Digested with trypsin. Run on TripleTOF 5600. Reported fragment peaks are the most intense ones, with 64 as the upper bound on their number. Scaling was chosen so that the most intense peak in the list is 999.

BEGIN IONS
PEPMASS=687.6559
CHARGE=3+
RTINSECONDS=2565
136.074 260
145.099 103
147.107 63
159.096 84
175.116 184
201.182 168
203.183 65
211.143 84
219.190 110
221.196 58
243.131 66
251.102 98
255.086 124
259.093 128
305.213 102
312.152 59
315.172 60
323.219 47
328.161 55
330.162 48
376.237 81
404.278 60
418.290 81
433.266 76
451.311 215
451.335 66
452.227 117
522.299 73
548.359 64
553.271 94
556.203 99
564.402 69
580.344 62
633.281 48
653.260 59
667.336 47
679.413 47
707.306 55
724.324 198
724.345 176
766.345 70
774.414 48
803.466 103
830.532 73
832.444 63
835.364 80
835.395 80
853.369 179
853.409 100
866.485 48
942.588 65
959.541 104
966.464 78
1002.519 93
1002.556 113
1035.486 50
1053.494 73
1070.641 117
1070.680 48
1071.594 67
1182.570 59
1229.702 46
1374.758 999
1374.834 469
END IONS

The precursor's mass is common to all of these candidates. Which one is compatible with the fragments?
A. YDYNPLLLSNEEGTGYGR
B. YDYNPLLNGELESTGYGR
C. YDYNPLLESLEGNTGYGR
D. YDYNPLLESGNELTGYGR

(C)

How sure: very strong, 99%
Ion assignments:
imm Y: 136.074
y1: 175.116
a2: 251.102
y4: 452.227
y5: 553.271
b4: 556.203
b5: 653.260
y7-NH3: 707.306
y7: 724.345
b6: 766.345
y8-H2O: 835.364
y8: 853.369
y9: 966.464
y10-H2O: 1035.486
y10: 1053.494